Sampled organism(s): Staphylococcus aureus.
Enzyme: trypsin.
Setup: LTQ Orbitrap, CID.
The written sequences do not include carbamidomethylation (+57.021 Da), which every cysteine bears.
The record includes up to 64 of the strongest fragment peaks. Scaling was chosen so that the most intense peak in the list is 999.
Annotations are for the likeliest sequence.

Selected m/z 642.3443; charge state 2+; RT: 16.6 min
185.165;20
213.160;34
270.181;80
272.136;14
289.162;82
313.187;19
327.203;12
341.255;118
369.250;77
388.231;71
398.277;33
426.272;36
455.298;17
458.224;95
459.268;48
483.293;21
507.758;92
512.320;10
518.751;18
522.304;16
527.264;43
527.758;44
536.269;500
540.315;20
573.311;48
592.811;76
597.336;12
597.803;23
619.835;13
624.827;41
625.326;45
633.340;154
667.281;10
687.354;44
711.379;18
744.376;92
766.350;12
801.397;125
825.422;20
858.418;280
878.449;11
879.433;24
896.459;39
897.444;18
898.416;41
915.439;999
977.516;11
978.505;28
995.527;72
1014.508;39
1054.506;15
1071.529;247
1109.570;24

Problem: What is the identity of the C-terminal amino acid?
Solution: That is arginine (R).

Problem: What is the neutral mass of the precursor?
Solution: Subtract 1.00728 from the m/z and multiply the result by 2: 1282.674 Da.

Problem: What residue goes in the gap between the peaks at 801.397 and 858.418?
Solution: The residue mass of glycine (G) is 57.021, which matches the gap of 57.021.

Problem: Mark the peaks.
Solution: 185.165 is a2, 213.160 is b2, 270.181 is b3, 272.136 is y2-NH3, 289.162 is y2, 327.203 is int IGVG, 341.255 is a4, 369.250 is b4, 388.231 is y3, 398.277 is a5, 426.272 is b5, 455.298 is a6, 458.224 is y10++, 459.268 is y4, 483.293 is b6, 507.758 is y11++, 512.320 is a7, 522.304 is b7-H2O, 527.758 is y12-NH3++, 536.269 is y12++, 540.315 is b7, 573.311 is y5, 592.811 is y13++, 597.336 is b8, 633.340 is precursor-H2O++, 687.354 is y6, 711.379 is b9, 744.376 is y7, 801.397 is y8, 825.422 is b10, 858.418 is y9, 878.449 is b11-H2O, 879.433 is b11-NH3, 896.459 is b11, 898.416 is y10-NH3, 915.439 is y10, 977.516 is b12-H2O, 978.505 is b12-NH3, 995.527 is b12, 1014.508 is y11, 1054.506 is y12-NH3, 1071.529 is y12, 1109.570 is b13

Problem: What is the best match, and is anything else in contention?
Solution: VIGVGGGGNNAVNR (prob. 0.99)